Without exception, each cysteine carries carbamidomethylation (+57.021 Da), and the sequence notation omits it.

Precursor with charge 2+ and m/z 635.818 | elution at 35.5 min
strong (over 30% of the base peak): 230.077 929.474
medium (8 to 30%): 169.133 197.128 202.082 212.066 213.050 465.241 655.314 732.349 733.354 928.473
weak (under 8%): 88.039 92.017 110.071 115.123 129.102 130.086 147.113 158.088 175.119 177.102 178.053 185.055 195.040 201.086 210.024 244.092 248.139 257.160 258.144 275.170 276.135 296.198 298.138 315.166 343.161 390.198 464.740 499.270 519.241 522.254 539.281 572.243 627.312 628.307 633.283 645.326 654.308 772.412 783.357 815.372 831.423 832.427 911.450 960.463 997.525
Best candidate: DNIPVVNEDQK (0.99)
PTMs: none | Explained intensity: 63% | Bond coverage: 9 of 10 | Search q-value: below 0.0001 | Organism: Amycolatopsis mediterranei | Observed mass: 1269.621 Da
Fragment ions:
147.11  y1
275.17  y2
390.20  y3
519.24  y4
633.28  y5
732.35  y6
831.42  y7
928.47  y8
464.74  y8 2+
230.08  b2
343.16  b3
539.28  b5
129.10  y1-H2O
130.09  y1-NH3
257.16  y2-H2O
258.14  y2-NH3
911.45  y8-NH3
212.07  b2-H2O
213.05  b2-NH3
522.25  b5-NH3
88.04  a1
202.08  a2
315.17  a3
169.13  internal PV-CO
197.13  internal PV
244.09  internal NE
296.20  internal PVV
654.31  internal PVVNED
832.43  y7 13C

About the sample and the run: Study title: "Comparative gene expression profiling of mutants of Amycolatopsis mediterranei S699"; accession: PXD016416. The sample analysed here came from Amycolatopsis mediterranei S699. Experimental condition: material: cells. Enzymatic digestion was performed using trypsin. Acquisition was done on Q Exactive.